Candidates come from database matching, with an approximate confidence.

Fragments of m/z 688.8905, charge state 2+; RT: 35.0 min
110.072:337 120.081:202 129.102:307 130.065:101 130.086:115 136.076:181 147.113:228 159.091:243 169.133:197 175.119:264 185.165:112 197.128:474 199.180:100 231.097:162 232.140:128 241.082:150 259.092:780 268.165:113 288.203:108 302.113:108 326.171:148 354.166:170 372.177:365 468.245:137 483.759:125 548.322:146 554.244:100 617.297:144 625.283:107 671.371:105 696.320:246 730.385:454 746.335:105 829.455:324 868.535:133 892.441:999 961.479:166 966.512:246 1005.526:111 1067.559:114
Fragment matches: y1 at 175.12 | y2 at 232.14 | y6 at 617.30 | y7 at 730.39 | y8 at 829.46 | y9 at 966.51 | y9++ at 483.76 | y10 at 1067.56 | b2 at 197.13 | b5 at 548.32 | a2 at 169.13 | Imm-H at 110.07
Best hit: [+26.0157]-LGITHVLNAAEGR
Match confidence: strong
Mods: an acetaldehyde adduct on the N-terminus
Theoretical neutral mass: 1375.7572 Da
Precursor error: +6.7 ppm
Intensity explained: 33%
Bonds covered: 8 of 12
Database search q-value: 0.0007
Protein: Dual specificity protein phosphatase 3 (DUSP3, P51452)
Precursor neutral mass: 1375.766 Da

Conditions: Species sampled: Homo sapiens. Sample conditions: extract: 3-10 kDa ultrafiltration fraction. The proteins were cleaved with trypsin. Acquired on Orbitrap Fusion Lumos with HCD.